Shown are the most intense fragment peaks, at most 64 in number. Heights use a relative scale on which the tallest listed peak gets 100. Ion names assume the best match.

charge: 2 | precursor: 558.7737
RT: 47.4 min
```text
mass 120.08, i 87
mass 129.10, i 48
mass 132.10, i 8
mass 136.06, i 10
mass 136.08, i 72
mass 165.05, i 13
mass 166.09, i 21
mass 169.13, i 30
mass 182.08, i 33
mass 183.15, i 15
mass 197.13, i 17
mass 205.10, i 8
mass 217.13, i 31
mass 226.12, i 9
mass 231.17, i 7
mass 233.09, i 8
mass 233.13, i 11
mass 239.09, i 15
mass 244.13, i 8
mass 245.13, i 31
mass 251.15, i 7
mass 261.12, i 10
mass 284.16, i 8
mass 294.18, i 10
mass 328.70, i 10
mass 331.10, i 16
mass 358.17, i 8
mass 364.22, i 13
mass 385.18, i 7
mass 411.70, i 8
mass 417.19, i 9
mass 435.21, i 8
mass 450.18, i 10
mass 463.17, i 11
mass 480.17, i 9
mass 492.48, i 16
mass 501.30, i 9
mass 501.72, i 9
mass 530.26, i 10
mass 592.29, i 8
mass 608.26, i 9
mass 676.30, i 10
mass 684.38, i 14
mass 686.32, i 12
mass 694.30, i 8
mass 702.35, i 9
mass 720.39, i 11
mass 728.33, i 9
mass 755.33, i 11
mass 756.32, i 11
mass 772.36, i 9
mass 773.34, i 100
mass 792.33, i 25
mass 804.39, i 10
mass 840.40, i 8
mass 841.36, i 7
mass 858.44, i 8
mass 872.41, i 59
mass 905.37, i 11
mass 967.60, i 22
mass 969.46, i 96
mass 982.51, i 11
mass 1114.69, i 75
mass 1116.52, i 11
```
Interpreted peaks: 166.09: y1, 294.18: y2, 686.32: y5, 773.34: y6, 872.41: y7, 969.46: y8, 245.13: b2, 755.33: y6-H2O, 756.32: y6-NH3, 217.13: a2, 169.13: internal PV-CO, 197.13: internal PV, 244.13: internal DK, 284.16: internal PVS, 358.17: internal NDK, 676.30: internal PVSYND, 136.08: immonium Y
Putative peptide: FPVSYNDKF (99%)
Calculated monoisotopic mass: 1115.5288 Da
Intensity explained: 43%
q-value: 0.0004
Source protein: N-alpha-acetyltransferase 50 (NAA50, Q9GZZ1)
Taxon: Homo sapiens
Precursor neutral mass: 1115.533 Da
Order not fixed by the main ion series: Y5-D7

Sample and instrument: Biological source: Homo sapiens. Protease treatment was omitted before the peptides were measured. These spectra were measured on Q Exactive.